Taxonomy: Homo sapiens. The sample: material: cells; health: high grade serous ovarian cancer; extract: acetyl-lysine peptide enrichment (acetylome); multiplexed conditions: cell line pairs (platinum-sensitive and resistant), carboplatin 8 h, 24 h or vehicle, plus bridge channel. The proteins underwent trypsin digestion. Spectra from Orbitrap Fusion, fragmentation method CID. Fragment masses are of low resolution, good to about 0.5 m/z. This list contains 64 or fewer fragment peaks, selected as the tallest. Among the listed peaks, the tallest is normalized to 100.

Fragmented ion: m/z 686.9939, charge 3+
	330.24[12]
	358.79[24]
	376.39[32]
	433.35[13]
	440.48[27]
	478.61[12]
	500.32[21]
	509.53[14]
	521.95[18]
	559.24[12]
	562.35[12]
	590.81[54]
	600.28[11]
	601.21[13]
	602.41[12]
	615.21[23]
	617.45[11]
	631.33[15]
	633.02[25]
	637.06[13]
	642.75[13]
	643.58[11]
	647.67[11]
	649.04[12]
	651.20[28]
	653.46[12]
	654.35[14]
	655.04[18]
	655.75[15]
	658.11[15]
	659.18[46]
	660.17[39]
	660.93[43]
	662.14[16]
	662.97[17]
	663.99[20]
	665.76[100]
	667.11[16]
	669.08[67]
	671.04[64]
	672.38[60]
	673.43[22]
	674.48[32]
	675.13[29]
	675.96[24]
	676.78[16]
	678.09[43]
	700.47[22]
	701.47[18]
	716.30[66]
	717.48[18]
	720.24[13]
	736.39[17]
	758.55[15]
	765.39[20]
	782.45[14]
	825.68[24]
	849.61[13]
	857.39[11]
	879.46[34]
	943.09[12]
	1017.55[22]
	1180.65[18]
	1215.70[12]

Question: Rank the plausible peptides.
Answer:
* (tmt)-WQGETWYYGPC(cam)GK(ac)R | 99%

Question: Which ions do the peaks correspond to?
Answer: 665.76 [y10++], 716.30 [y6], 672.38 [b8++], 590.81 [b7++], 659.18 [y5], 879.46 [y7], 440.48 [y7++], 358.79 [y6++], 615.21 [y9++], 1017.55 [b6], 1180.65 [b7], 521.95 [y8++], 717.48 [y6 13C], 758.55 [y12++], 601.21 [b3], 330.24 [y5++], 943.09 [b13++], 562.35 [y4]

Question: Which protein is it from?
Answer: Bromodomain adjacent to zinc finger domain protein 2A (BAZ2A, Q9UIF9), residues 573 to 586.

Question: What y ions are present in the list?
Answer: y4, y5, y6, y7, y8, y9, y10 and y12.